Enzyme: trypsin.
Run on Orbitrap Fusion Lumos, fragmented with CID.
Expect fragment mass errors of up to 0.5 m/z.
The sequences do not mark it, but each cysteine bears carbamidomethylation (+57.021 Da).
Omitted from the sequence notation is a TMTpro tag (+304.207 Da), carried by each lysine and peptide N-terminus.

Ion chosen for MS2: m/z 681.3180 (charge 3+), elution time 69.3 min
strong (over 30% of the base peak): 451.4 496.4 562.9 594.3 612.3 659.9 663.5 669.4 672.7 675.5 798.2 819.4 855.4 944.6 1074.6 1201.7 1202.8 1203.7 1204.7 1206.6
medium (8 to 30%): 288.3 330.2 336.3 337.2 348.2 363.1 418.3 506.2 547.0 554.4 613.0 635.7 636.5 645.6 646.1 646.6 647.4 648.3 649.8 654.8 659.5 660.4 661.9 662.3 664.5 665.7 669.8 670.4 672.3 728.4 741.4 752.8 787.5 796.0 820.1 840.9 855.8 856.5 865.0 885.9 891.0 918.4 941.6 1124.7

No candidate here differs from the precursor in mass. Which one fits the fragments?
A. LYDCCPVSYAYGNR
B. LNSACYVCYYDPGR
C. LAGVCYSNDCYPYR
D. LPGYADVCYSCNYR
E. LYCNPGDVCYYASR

LYCNPGDVCYYASR, choice E.

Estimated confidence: 0.99
Assignments: b1 = 418.3, y4 = 496.4, b7^2 = 562.9, y10^2 = 594.3, b8^2 = 612.3, y5 = 659.5, parent-H2O^3 = 675.5, b3 = 741.4, y6 = 819.4, b11^2 or b4 = 855.4, b12^2 = 891.0, y7 = 918.4, b7 = 1124.7